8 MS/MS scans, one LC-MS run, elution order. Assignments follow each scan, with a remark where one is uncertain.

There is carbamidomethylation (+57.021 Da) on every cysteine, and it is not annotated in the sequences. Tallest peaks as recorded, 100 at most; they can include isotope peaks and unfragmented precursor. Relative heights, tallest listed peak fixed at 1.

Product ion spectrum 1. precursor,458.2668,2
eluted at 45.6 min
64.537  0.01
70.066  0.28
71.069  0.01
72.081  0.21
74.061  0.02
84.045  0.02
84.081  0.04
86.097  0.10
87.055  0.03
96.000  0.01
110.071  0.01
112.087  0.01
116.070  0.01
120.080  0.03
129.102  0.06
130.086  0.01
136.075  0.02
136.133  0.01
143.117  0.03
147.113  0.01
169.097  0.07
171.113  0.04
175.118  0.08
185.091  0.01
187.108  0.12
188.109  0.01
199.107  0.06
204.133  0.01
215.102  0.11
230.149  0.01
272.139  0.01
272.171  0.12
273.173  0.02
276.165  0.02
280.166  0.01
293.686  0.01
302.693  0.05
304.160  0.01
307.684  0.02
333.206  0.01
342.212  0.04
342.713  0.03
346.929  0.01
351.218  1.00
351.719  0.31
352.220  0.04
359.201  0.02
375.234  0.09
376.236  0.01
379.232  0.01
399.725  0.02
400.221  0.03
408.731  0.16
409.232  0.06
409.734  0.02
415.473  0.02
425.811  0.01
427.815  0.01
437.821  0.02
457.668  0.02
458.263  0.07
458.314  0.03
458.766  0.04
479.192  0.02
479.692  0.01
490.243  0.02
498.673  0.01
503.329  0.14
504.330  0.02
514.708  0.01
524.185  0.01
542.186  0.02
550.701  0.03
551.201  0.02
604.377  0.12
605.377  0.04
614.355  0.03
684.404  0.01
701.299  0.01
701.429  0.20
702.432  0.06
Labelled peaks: 175.118 = y1, 276.165 = y2, 375.234 = y3, 503.329 = y4, 604.377 = y5, 302.693 = y5^2+, 701.429 = y6, 351.218 = y6^2+, 408.731 = y7^2+, 215.102 = b2, 293.686 = y5-H2O^2+, 684.404 = y6-NH3, 342.212 = y6-H2O^2+, 399.725 = y7-H2O^2+, 400.221 = y7-NH3^2+, 187.108 = a2, 458.263 = precursor^2+, 171.113 = int(PT-CO), 199.107 = int(PT), 230.149 = int(TK), 70.066 = imm. P, 72.081 = imm. V, 74.061 = imm. T, 84.081 = imm. K-NH3, 112.087 = imm. R-NH3, 71.069 = imm. P isotope, 188.109 = a2 isotope, 342.713 = y6-H2O^2+ isotope, 351.719 = y6^2+ isotope, 352.220 = y6^2+ 2nd isotope, 376.236 = y3 isotope, 409.232 = y7^2+ isotope, 409.734 = y7^2+ 2nd isotope, 458.766 = precursor^2+ isotope, 504.330 = y4 isotope, 605.377 = y5 isotope, 702.432 = y6 isotope
Possible peptides:
- VDPTKVTR - 99%
Error: +0.6 ppm; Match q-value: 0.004; Measured neutral mass: 914.519 Da

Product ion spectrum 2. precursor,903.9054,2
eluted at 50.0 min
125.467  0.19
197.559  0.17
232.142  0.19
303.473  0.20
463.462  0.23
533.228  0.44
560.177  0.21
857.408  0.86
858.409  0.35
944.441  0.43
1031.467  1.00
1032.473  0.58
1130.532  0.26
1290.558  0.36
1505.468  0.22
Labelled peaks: 232.142 = y2, 533.228 = y5, 857.408 = y8, 944.441 = y9, 1031.467 = y10, 1130.532 = y11, 1290.558 = y12, 858.409 = y8 isotope, 1032.473 = y10 isotope
Possible peptides:
- LESGECVSSPQVGEDGR isolated at M+1 - 90%
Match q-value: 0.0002; Measured neutral mass: 1805.796 Da (M+1 peak)

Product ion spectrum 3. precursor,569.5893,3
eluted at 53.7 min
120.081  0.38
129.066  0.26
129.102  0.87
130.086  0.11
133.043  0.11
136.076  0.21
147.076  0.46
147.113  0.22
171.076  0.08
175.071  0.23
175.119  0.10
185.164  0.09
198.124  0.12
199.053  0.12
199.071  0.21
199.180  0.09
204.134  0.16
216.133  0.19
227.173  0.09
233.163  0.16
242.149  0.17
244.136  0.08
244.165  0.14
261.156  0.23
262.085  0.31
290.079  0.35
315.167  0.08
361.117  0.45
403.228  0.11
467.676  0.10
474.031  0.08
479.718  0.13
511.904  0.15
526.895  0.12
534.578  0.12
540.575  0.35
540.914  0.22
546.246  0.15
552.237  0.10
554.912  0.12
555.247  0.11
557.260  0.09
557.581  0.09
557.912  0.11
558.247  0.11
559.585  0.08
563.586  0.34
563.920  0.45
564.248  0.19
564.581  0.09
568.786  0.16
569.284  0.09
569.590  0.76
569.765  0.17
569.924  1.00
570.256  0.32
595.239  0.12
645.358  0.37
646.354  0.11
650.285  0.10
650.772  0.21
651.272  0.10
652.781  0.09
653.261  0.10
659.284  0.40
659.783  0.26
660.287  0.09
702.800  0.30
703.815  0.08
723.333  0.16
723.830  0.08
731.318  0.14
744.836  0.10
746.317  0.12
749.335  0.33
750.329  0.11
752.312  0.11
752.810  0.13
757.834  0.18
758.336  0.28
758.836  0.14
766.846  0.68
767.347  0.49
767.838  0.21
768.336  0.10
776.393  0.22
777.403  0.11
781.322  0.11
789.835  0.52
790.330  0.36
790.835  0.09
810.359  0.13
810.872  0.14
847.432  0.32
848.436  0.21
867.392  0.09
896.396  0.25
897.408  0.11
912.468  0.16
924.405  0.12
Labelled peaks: 147.113 = y1, 204.134 = y2, 403.228 = y4, 479.718 = y8^2+, 659.284 = y11^2+, 723.333 = y12^2+, 766.846 = y13^2+, 810.359 = y14^2+, 540.575 = y14^3+, 175.071 = b2, 749.335 = b7, 896.396 = b8, 752.312 = b13^2+, 129.102 = y1-H2O, 130.086 = y1-NH3, 315.167 = y3-NH3, 650.285 = y11-H2O^2+, 650.772 = y11-NH3^2+, 757.834 = y13-H2O^2+, 758.336 = y13-NH3^2+, 731.318 = b7-H2O, 147.076 = a2, 563.586 = precursor-H2O^3+, 563.920 = precursor-NH3^3+, 569.590 = precursor^3+, 120.081 = imm. F, 540.914 = y14^3+ isotope, 569.924 = precursor^3+ isotope, 570.256 = precursor^3+ 2nd isotope, 651.272 = y11-NH3^2+ isotope, 659.783 = y11^2+ isotope, 660.287 = y11^2+ 2nd isotope, 723.830 = y12^2+ isotope, 752.810 = b13^2+ isotope, 758.836 = y13-NH3^2+ isotope, 767.347 = y13^2+ isotope
Possible peptides:
- SSSKTEEFLQEAQGK, carrying a calcium ion in place of two protons (+37.947 Da) at an undetermined site - 90%
Measured neutral mass: 1705.746 Da

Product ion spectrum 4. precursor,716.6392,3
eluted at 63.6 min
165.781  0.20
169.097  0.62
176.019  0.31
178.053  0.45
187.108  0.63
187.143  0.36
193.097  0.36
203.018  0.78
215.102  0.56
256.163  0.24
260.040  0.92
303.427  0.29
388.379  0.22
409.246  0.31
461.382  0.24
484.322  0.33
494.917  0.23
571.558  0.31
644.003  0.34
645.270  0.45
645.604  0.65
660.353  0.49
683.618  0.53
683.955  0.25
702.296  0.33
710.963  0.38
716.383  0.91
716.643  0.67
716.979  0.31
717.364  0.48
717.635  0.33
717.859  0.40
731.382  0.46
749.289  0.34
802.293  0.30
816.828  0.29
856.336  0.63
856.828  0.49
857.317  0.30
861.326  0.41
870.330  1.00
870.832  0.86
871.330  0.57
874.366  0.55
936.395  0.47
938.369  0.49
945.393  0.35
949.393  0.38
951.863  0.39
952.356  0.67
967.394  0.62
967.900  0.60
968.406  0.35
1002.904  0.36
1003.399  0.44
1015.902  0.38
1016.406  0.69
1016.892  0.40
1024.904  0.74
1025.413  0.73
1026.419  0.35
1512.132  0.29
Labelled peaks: 409.246 = y3, 731.382 = y7, 874.366 = y16^2+, 967.394 = y18^2+, 645.270 = y18^3+, 1024.904 = y19^2+, 215.102 = b2, 870.330 = b17^2+, 951.863 = b18^2+, 1015.902 = y19-H2O^2+, 1016.406 = y19-NH3^2+, 861.326 = b17-H2O^2+, 187.108 = a2, 710.963 = precursor-NH3^3+, 645.604 = y18^3+ isotope, 870.832 = b17^2+ isotope, 871.330 = b17^2+ 2nd isotope, 967.900 = y18^2+ isotope, 968.406 = y18^2+ 2nd isotope, 1025.413 = y19^2+ isotope
Possible peptides:
- VDGEACTTYIGPDGAGHYVK with a calcium ion in place of two protons (+37.947 Da) (unlocalised) - 40%
Measured neutral mass: 2146.896 Da

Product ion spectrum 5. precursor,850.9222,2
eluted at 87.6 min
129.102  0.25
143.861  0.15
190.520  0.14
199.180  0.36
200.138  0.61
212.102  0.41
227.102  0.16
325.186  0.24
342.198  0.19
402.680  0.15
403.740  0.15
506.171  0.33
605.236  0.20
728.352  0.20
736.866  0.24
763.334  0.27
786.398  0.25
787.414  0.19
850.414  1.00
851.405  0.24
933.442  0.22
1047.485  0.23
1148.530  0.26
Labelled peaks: 763.334 = y6, 933.442 = y8, 1047.485 = y9, 1148.530 = y10, 736.866 = y13^2+, 325.186 = b3, 129.102 = y1-H2O, 728.352 = y13-NH3^2+, 200.138 = a2, 212.102 = int(PN)
Possible peptides:
- NIPNLTNGLNEMNQK isolated at M+1 - 60%
- N[Deamidated]IPNLTNGLNEMNQK - 30%
Measured neutral mass: 1699.830 Da (M+1 peak)

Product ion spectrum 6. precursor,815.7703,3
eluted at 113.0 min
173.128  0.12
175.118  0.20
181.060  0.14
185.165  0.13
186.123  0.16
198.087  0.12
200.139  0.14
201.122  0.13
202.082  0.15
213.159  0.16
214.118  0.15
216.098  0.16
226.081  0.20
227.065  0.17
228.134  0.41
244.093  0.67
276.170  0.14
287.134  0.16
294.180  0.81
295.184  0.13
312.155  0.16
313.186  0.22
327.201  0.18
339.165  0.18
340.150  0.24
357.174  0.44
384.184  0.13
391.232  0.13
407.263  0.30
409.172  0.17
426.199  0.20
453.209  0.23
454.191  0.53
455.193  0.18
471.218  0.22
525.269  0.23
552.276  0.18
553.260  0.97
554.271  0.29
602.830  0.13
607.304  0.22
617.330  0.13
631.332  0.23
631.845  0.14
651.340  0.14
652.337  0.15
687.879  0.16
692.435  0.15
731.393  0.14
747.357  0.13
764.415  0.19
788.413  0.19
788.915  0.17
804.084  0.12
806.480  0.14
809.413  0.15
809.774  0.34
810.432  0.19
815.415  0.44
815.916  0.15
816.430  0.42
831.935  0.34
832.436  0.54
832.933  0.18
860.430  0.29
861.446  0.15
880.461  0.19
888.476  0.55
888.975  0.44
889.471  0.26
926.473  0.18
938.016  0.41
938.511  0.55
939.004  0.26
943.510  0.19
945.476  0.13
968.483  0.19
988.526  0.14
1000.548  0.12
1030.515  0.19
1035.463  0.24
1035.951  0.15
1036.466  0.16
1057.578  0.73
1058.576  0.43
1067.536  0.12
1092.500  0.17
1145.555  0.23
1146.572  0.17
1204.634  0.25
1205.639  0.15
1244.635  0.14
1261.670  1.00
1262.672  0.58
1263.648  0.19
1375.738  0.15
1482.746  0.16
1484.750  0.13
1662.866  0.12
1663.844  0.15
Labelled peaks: 294.180 = y2, 407.263 = y3, 692.435 = y6, 806.480 = y7, 1000.548 = y9, 1057.578 = y10, 1204.634 = y11, 602.830 = y11^2+, 1261.670 = y12, 631.332 = y12^2+, 687.879 = y13^2+, 731.393 = y14^2+, 788.413 = y15^2+, 1662.866 = y16, 831.935 = y16^2+, 888.476 = y17^2+, 938.016 = y18^2+, 244.093 = b2, 357.174 = b3, 471.218 = b4, 276.170 = y2-H2O, 1244.635 = y12-NH3, 226.081 = b2-H2O, 227.065 = b2-NH3, 339.165 = b3-H2O, 340.150 = b3-NH3, 453.209 = b4-H2O, 454.191 = b4-NH3, 552.276 = b5-H2O, 553.260 = b5-NH3, 651.340 = b6-H2O, 652.337 = b6-NH3, 764.415 = b7-H2O, 1484.750 = b15-NH3, 1067.536 = b21-NH3^2+, 216.098 = a2, 809.774 = precursor-NH3^3+, 173.128 = int(LS-CO), 185.165 = int(VL-CO), 186.123 = int(NV-CO), 200.139 = int(LN-CO), 201.122 = int(LS), 202.082 = int(SN), 213.159 = int(VL), 214.118 = int(NV), 228.134 = int(LN), 287.134 = int(NAT), 313.186 = int(NVV), 327.201 = int(LNV), 295.184 = y2 isotope, 455.193 = b4-NH3 isotope, 788.915 = y15^2+ isotope, 832.436 = y16^2+ isotope, 832.933 = y16^2+ 2nd isotope, 888.975 = y17^2+ isotope, 889.471 = y17^2+ 2nd isotope, 938.511 = y18^2+ isotope, 1058.576 = y10 isotope, 1205.639 = y11 isotope, 1262.672 = y12 isotope
Possible peptides:
- QDLNVVLSNSLGFGGHNATLIFK isolated at M+1 - 99%
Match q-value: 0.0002; Measured neutral mass: 2444.289 Da (M+1 peak)

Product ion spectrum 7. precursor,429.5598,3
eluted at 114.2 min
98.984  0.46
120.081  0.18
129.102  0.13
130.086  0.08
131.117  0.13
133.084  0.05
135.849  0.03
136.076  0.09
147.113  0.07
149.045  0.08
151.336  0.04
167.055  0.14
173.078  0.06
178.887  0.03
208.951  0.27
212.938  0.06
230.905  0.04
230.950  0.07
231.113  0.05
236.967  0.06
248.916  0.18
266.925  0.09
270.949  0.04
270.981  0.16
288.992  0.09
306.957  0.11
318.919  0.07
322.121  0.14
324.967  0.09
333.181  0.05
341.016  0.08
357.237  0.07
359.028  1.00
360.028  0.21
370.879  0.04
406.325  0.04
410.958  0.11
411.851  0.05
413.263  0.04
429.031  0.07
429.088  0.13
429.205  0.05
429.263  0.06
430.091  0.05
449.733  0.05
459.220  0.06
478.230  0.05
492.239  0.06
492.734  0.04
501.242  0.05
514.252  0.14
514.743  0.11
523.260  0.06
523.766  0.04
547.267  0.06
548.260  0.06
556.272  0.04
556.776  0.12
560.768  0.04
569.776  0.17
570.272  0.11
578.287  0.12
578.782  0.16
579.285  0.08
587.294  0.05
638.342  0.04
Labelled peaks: 147.113 = y1, 449.733 = y8^2+, 523.260 = y9^2+, 587.294 = y10^2+, 129.102 = y1-H2O, 130.086 = y1-NH3, 514.252 = y9-H2O^2+, 514.743 = y9-NH3^2+, 578.287 = y10-H2O^2+, 578.782 = y10-NH3^2+, 120.081 = imm. F, 523.766 = y9^2+ isotope, 579.285 = y10-NH3^2+ isotope
Possible peptides:
- LQFTDILGTIK + a calcium ion in place of two protons (+37.947 Da) (site open) - 40%
Measured neutral mass: 1285.658 Da

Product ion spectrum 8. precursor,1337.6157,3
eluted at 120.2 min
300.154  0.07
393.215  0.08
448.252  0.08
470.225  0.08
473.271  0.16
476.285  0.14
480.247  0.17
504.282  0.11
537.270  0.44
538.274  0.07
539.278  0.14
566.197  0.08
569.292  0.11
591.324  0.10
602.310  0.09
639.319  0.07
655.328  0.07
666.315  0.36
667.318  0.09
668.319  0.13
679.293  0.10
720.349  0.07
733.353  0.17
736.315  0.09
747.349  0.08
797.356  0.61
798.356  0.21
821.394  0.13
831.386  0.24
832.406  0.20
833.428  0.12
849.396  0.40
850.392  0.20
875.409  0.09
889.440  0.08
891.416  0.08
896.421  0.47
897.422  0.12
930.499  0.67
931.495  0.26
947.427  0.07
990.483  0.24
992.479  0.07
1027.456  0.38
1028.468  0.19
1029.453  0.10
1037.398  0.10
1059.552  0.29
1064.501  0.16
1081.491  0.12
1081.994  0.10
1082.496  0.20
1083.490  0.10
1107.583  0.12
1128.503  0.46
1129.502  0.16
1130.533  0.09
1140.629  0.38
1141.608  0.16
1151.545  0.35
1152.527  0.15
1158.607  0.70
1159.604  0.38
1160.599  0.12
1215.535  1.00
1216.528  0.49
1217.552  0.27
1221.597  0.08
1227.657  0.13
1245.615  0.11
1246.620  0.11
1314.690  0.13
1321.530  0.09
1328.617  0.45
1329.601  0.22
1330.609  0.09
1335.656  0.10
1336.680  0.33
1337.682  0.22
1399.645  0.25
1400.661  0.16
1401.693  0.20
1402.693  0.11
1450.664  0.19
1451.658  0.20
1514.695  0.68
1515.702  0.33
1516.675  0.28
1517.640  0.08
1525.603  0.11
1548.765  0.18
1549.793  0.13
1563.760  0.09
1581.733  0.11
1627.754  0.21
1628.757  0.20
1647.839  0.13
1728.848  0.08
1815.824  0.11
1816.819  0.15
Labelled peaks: 393.215 = y3, 480.247 = y4, 537.270 = y5, 666.315 = y6, 797.356 = y7, 896.421 = y8, 1027.456 = y9, 1128.503 = y10, 1215.535 = y11, 1328.617 = y12, 1399.645 = y13, 1514.695 = y14, 1627.754 = y15, 1728.848 = y16, 1815.824 = y17, 1581.733 = y30^2+, 504.282 = b5, 591.324 = b6, 720.349 = b7, 849.396 = b8, 1059.552 = b10, 1158.607 = b11, 1245.615 = b12, 473.271 = y5-CH4SO, 602.310 = y6-CH4SO, 733.353 = y7-CH4SO, 1151.545 = y11-CH4SO, 1335.656 = y13-CH4SO, 1064.501 = y20-NH3^2+, 831.386 = b8-H2O, 476.285 = a5, 300.154 = int(IDA), 569.292 = int(PLVSGD), 538.274 = y5 isotope, 667.318 = y6 isotope, 798.356 = y7 isotope, 897.422 = y8 isotope, 1028.468 = y9 isotope, 1129.502 = y10 isotope, 1159.604 = b11 isotope, 1160.599 = b11 2nd isotope, 1216.528 = y11 isotope, 1246.620 = b12 isotope, 1515.702 = y14 isotope, 1628.757 = y15 isotope, 1816.819 = y17 isotope
Possible peptides:
- GILGYSEEPLVSGDYN[Deamidated]GNQNSSTIDALSTMVMEGSM[Oxidation]VK - 40%
- GILGYSEEPLVSGDYNGNQNSSTIDALSTMVMEGSM[Oxidation]VK isolated at M+1 - 30%
- GILGYSEEPLVSGDYNGN[Deamidated]QNSSTIDALSTMVMEGSM[Oxidation]VK - 10%
- GILGYSEEPLVSGDYNGNQN[Deamidated]SSTIDALSTMVMEGSM[Oxidation]VK - 10%
Measured neutral mass: 4009.825 Da

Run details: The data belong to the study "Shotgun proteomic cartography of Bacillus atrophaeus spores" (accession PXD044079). The sample was sourced from Bacillus atrophaeus ATCC 9372. Experimental condition: strain: ATCC 9372; material: spores; extract: SDS-PAGE single band, trypsin digest. Digest: trypsin. Instrument for these spectra: Q Exactive HF.